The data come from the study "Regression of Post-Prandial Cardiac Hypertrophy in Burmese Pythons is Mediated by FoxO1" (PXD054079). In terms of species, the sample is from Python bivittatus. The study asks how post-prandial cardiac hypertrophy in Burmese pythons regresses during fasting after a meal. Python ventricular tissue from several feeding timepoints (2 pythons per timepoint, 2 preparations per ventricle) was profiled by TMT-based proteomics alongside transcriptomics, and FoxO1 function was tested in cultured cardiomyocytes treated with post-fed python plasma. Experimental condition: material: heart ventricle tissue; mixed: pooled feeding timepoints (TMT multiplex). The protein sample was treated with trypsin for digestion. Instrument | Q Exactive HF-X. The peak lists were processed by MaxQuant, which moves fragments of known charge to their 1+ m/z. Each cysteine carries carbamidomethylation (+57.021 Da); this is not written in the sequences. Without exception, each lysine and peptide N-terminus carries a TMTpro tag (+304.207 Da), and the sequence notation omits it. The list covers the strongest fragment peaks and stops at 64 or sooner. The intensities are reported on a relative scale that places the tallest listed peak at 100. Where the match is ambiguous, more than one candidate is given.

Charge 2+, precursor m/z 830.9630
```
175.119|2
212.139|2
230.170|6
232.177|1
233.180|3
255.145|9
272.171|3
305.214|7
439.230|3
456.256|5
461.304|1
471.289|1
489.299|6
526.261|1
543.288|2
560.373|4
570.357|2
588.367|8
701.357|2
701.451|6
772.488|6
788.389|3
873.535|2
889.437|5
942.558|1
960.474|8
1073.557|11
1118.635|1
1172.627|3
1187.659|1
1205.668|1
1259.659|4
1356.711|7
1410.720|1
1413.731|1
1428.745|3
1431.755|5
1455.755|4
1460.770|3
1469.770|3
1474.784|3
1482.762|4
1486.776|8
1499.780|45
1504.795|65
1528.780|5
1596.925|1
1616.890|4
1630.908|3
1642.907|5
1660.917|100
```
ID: PSVLATSGTSPSPR 0.99
Molecular formula: C65[13C]7H122N18[15N]2O24 | Calculated mass: 1659.9116 Da | Share of listed intensity explained: 54% | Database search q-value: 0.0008 | From protein: Microtubule-associated protein (MAP4, A0A9F5IVT9) | Residues: 2255-2268 | Organism: Python bivittatus | Precursor neutral mass: 1659.911 Da
Identified fragments:
ion	m/z
y1	175.119
y2	272.171
y4	456.256
y5	543.288
y7	701.357
y8	788.389
y9	889.437
y10	960.474
y11	1073.557
y12	1172.627
y13	1259.659
b2	489.299
b3	588.367
b4	701.451
b5	772.488
b6	873.535
b9	1118.635
b10	1205.668
y2-NH3	255.145
y4-NH3	439.230
y5-NH3	526.261
b2-H2O	471.289
b3-H2O	570.357
b7-H2O	942.558
b10-H2O	1187.659
a2	461.304
a3	560.373
parent	1660.917
intact tag	305.214